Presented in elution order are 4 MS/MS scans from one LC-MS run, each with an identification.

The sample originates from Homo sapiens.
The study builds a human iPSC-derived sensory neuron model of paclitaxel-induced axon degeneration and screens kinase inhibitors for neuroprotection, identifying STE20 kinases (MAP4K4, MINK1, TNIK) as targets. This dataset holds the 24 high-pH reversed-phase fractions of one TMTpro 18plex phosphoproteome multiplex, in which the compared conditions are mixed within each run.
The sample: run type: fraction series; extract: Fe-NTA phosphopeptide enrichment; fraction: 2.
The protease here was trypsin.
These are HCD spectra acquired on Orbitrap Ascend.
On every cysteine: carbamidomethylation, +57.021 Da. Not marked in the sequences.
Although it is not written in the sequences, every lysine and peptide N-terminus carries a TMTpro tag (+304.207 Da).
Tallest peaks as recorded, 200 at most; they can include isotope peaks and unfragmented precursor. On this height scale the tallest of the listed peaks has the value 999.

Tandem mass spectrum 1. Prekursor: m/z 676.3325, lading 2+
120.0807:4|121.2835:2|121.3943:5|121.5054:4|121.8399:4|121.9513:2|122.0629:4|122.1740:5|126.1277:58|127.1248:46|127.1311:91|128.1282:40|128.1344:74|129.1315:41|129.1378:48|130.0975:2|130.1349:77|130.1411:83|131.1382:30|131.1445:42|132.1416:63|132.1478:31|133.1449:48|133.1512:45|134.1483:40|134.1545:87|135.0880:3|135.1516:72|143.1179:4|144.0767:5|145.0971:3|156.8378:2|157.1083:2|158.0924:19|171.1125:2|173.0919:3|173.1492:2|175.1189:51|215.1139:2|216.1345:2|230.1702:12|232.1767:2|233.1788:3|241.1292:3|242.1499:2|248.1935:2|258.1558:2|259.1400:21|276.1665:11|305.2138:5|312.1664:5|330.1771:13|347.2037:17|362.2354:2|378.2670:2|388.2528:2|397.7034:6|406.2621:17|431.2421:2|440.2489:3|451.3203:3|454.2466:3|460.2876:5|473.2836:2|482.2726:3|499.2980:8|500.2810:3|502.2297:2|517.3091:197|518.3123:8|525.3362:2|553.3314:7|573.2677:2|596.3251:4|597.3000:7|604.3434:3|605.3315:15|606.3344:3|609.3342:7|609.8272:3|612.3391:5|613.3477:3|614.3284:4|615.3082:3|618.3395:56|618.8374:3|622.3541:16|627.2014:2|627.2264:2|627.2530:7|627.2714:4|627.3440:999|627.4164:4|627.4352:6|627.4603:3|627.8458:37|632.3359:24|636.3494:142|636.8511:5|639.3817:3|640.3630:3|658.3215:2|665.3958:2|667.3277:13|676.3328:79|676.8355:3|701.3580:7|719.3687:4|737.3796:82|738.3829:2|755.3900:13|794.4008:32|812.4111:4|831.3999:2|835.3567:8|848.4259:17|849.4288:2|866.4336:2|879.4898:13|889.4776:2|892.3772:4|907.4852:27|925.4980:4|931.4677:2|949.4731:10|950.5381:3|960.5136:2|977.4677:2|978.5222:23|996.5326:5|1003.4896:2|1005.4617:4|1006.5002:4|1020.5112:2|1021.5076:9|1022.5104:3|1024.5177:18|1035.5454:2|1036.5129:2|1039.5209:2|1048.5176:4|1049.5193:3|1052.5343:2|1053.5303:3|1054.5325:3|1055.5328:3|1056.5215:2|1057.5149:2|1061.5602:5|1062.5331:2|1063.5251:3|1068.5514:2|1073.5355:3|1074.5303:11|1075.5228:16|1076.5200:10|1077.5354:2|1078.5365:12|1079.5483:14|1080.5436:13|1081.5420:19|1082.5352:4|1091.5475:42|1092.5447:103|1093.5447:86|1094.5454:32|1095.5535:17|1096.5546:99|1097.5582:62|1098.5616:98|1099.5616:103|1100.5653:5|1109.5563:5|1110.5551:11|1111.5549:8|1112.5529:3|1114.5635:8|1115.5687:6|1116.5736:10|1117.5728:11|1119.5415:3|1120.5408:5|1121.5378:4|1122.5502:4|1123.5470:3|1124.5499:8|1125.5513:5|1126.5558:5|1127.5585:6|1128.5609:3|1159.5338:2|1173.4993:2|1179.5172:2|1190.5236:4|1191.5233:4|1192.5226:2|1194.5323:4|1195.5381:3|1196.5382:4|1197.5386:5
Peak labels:
- 175.12: y1 +R
- 276.17: y2 +T
- 347.20: y3 +A
- 460.29: y4 +L
- 517.31: y5 +G
- 632.34: y6 +D
- 406.26: b1 +T
- 553.33: b2 +F
- 835.36: b4 +S[Phospho]D
- 892.38: b5 +G
- 1005.46: b6 +L
- 157.11: y1-H2O
- 158.09: y1-NH3
- 258.16: y2-H2O
- 259.14: y2-NH3
- 330.18: y3-NH3
- 499.30: y5-H2O
- 500.28: y5-NH3
- 614.33: y6-H2O
- 615.31: y6-NH3
- 701.36: y7-H3PO4
- 848.43: y8-H3PO4
- 622.35: b3-H3PO4
- 737.38: b4-H3PO4
- 794.40: b5-H3PO4
- 907.49: b6-H3PO4
- 978.52: b7-H3PO4
- 1159.53: b8-H2O
- 378.27: a1
- 525.34: a2
- 977.47: a6
- 627.34: prec-H3PO4^2+
- 667.33: prec-H2O^2+
- 676.33: prec^2+
- 143.12: internal GL-CO
- 145.10: internal AT-CO
- 171.11: internal GL
- 173.09: internal AT
- 242.15: internal GLA
- 120.08: F immonium
- 305.21: whole tag
- 126.13: reporter
- 127.12: reporter
- 127.13: reporter
- 128.13: reporter
- 128.13: reporter
- 129.13: reporter
- 129.14: reporter
- 130.13: reporter
- 130.14: reporter
- 131.14: reporter
- 131.14: reporter
- 132.14: reporter
- 132.15: reporter
- 133.14: reporter
- 133.15: reporter
- 134.15: reporter
- 134.15: reporter
- 135.15: reporter
- 518.31: y5 13C
- 676.84: prec^2+ 13C
- 738.38: b4-H3PO4 13C
- 849.43: y8-H3PO4 13C
Assignment: TFS[Phospho]DGLATR
Est. probability: 98%

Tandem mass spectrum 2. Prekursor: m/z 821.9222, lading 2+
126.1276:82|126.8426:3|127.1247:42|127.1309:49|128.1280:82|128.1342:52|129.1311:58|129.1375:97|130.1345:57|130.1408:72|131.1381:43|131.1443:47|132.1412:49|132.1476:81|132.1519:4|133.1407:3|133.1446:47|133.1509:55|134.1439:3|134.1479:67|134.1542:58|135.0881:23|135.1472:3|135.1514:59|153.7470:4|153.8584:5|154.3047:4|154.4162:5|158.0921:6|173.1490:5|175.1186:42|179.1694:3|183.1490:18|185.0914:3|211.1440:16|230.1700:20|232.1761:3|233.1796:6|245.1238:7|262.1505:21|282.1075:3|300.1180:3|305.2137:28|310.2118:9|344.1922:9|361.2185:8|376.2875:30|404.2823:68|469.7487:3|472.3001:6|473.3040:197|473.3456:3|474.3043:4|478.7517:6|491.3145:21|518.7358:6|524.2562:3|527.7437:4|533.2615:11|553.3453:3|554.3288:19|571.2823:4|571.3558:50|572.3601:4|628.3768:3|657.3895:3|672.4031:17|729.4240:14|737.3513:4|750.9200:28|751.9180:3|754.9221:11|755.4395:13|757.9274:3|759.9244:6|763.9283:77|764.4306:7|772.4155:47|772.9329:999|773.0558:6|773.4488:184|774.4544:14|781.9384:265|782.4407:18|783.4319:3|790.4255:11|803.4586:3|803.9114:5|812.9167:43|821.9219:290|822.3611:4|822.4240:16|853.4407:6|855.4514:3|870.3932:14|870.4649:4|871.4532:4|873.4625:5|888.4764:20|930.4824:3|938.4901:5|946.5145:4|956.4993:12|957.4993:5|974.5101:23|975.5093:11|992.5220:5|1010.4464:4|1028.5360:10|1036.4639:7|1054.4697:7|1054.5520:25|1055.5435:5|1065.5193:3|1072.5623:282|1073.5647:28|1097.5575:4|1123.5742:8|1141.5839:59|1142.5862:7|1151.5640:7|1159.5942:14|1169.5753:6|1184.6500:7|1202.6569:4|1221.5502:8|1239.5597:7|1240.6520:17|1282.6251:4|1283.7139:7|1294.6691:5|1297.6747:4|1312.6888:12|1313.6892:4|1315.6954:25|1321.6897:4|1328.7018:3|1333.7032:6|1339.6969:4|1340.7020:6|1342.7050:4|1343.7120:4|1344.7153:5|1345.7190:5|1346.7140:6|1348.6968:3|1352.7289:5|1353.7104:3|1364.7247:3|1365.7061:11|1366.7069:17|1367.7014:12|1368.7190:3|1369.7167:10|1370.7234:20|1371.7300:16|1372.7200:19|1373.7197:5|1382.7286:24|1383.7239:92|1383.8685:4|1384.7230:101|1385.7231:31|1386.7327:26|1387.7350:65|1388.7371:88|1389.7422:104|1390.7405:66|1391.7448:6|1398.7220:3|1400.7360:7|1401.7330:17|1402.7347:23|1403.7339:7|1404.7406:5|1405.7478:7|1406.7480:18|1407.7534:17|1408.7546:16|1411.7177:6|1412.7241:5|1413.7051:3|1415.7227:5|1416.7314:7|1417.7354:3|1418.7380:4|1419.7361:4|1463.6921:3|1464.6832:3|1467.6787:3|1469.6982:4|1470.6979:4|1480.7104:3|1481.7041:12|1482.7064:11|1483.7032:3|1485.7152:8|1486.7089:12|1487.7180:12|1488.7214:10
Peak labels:
- 175.12: y1 +R
- 262.15: y2 +S
- 361.22: y3 +V
- 571.36: y5 +PL
- 672.40: y6 +T
- 773.45: y7 +T
- 888.48: y8 +D
- 1072.56: y10 +PS
- 1239.56: y11 +S[Phospho]
- 404.28: b1 +V
- 571.28: b2 +S[Phospho]
- 870.39: b5 +PSD
- 1282.63: b9
- 158.09: y1-NH3
- 245.12: y2-NH3
- 344.19: y3-NH3
- 553.35: y5-H2O
- 554.33: y5-NH3
- 755.44: y7-H2O
- 870.46: y8-H2O
- 871.45: y8-NH3
- 1054.55: y10-H2O
- 1141.58: y11-H3PO4
- 1221.55: y11-H2O
- 473.30: b2-H3PO4
- 657.39: b4-H3PO4
- 737.35: b4-H2O
- 772.42: b5-H3PO4
- 873.46: b6-H3PO4
- 974.51: b7-H3PO4
- 1054.47: b7-H2O
- 1184.65: b9-H3PO4
- 1283.71: b10-H3PO4
- 376.29: a1
- 772.93: prec-H3PO4^2+
- 812.92: prec-H2O^2+
- 821.92: prec^2+
- 183.15: internal PL-CO
- 185.09: internal PS
- 211.14: internal PL
- 282.11: internal PSD-H2O
- 300.12: internal PSD
- 310.21: internal PLV
- 305.21: whole tag
- 126.13: reporter
- 127.12: reporter
- 127.13: reporter
- 128.13: reporter
- 128.13: reporter
- 129.13: reporter
- 129.14: reporter
- 130.13: reporter
- 130.14: reporter
- 131.14: reporter
- 131.14: reporter
- 132.14: reporter
- 132.15: reporter
- 132.15: reporter
- 133.14: reporter
- 133.14: reporter
- 133.15: reporter
- 134.14: reporter
- 134.15: reporter
- 134.15: reporter
- 135.15: reporter
- 135.15: reporter
- 474.30: b2-H3PO4 13C
- 572.36: y5 13C
- 774.45: y7 13C
- 822.42: prec^2+ 13C
- 975.51: b7-H3PO4 13C
- 1073.56: y10 13C
- 1142.59: y11-H3PO4 13C
Assignment: VS[Phospho]PSDTTPLVSR
Est. probability: 98%

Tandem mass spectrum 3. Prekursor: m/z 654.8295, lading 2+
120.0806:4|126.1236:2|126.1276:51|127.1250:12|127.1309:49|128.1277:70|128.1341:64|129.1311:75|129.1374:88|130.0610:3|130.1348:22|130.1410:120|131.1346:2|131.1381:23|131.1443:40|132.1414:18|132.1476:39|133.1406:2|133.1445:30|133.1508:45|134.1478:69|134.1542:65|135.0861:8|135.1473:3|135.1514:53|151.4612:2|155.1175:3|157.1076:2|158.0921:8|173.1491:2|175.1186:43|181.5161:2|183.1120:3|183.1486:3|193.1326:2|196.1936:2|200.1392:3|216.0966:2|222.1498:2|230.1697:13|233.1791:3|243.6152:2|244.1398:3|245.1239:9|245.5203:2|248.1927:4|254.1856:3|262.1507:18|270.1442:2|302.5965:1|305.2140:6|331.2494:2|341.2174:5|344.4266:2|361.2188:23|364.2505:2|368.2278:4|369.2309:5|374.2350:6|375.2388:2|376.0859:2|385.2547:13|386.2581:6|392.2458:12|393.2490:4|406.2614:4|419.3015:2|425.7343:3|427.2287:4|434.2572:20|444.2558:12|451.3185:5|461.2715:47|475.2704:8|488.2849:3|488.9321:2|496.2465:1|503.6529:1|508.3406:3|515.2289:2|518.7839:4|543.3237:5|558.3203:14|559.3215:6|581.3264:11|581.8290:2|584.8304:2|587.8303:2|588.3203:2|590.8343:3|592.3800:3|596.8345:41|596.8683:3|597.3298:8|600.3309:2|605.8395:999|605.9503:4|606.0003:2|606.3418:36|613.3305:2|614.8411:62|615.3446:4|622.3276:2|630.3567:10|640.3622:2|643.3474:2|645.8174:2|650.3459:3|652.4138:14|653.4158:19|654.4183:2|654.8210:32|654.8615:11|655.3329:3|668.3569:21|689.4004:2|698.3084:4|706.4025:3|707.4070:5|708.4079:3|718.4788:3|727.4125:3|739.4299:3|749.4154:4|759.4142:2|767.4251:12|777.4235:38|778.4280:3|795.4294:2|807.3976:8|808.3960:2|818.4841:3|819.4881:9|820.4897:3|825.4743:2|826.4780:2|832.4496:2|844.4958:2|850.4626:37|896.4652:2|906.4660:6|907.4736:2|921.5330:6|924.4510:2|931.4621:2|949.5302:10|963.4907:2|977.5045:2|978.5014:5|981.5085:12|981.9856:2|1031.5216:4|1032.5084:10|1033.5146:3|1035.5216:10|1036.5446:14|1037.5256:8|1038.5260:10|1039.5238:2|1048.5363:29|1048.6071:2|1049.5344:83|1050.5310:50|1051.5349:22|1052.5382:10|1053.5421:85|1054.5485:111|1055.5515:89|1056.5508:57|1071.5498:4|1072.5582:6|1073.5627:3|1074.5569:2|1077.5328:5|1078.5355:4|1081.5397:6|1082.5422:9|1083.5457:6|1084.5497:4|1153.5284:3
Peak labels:
- 175.12: y1 +R
- 262.15: y2 +S
- 361.22: y3 +V
- 434.26: b1 +E
- 581.33: b2 +F
- 668.36: b3 +S
- 767.43: b4 +V
- 157.11: y1-H2O
- 158.09: y1-NH3
- 244.14: y2-H2O
- 245.12: y2-NH3
- 444.26: y4-H3PO4
- 543.32: y5-H3PO4
- 630.36: y6-H3PO4
- 777.42: y7-H3PO4
- 650.35: b3-H2O
- 749.42: b4-H2O
- 850.46: b5-H3PO4
- 949.53: b6-H3PO4
- 406.26: a1
- 640.36: a3
- 739.43: a4
- 605.84: prec-H3PO4^2+
- 645.82: prec-H2O^2+
- 120.08: F immonium
- 305.21: whole tag
- 126.12: reporter
- 126.13: reporter
- 127.13: reporter
- 127.13: reporter
- 128.13: reporter
- 128.13: reporter
- 129.13: reporter
- 129.14: reporter
- 130.13: reporter
- 130.14: reporter
- 131.13: reporter
- 131.14: reporter
- 131.14: reporter
- 132.14: reporter
- 132.15: reporter
- 133.14: reporter
- 133.14: reporter
- 133.15: reporter
- 134.15: reporter
- 134.15: reporter
- 135.15: reporter
- 135.15: reporter
- 606.34: prec-H3PO4^2+ 13C
- 778.43: y7-H3PO4 13C
Assignment: EFSVT[Phospho]VSR
Est. probability: 99%

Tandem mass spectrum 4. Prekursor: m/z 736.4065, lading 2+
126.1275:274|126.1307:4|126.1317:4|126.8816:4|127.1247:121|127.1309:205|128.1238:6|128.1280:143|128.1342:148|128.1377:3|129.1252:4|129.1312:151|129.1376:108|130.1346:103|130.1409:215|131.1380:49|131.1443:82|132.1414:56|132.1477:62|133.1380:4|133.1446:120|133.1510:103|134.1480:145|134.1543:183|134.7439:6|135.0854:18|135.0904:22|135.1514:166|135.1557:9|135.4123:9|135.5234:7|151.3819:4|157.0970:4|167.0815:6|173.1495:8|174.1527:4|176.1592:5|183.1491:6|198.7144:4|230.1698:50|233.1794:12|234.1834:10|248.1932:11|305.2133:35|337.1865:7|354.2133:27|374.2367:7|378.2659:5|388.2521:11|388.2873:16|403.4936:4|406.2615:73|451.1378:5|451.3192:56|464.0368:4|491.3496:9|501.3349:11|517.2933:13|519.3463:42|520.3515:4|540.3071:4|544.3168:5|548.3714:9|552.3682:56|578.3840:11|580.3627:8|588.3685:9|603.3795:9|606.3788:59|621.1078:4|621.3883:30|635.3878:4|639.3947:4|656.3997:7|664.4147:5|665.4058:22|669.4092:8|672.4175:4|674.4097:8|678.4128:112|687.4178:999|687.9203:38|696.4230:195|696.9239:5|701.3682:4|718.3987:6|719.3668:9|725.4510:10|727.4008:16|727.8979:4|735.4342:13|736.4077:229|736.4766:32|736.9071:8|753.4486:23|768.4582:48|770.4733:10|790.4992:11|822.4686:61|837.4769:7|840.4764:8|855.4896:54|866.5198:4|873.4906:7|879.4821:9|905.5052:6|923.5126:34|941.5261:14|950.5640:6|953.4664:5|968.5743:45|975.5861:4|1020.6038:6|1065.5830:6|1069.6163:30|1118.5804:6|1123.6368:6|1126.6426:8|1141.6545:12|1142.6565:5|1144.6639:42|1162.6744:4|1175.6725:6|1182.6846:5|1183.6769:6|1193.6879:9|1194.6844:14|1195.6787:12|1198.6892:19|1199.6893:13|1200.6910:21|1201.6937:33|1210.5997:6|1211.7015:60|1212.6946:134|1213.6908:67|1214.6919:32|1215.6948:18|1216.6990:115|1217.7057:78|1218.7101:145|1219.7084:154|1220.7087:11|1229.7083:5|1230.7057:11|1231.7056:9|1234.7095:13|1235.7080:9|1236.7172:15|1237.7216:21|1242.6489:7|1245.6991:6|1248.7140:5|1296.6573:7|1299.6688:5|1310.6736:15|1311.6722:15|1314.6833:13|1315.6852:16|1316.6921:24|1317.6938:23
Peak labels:
- 451.32: y1 +K
- 552.37: y2 +T
- 719.37: y3 +S[Phospho]
- 953.47: y5 +SF
- 406.26: b1 +T
- 519.35: b2 +L
- 606.38: b3 +S
- 753.45: b4 +F
- 621.39: y3-H3PO4
- 768.46: y4-H3PO4
- 855.49: y5-H3PO4
- 968.57: y6-H3PO4
- 501.33: b2-H2O
- 588.37: b3-H2O
- 822.47: b5-H3PO4
- 923.51: b6-H3PO4
- 378.27: a1
- 491.35: a2
- 578.38: a3
- 725.45: a4
- 687.42: prec-H3PO4^2+
- 727.40: prec-H2O^2+
- 736.41: prec^2+
- 305.21: whole tag
- 126.13: reporter
- 126.13: reporter
- 126.13: reporter
- 127.12: reporter
- 127.13: reporter
- 128.12: reporter
- 128.13: reporter
- 128.13: reporter
- 128.14: reporter
- 129.13: reporter
- 129.13: reporter
- 129.14: reporter
- 130.13: reporter
- 130.14: reporter
- 131.14: reporter
- 131.14: reporter
- 132.14: reporter
- 132.15: reporter
- 133.14: reporter
- 133.14: reporter
- 133.15: reporter
- 134.15: reporter
- 134.15: reporter
- 135.15: reporter
- 135.16: reporter
- 520.35: b2 13C
- 687.92: prec-H3PO4^2+ 13C
- 727.90: prec-H2O^2+ 13C
- 736.91: prec^2+ 13C
Assignment: TLSFS[Phospho]TK
Est. probability: 99%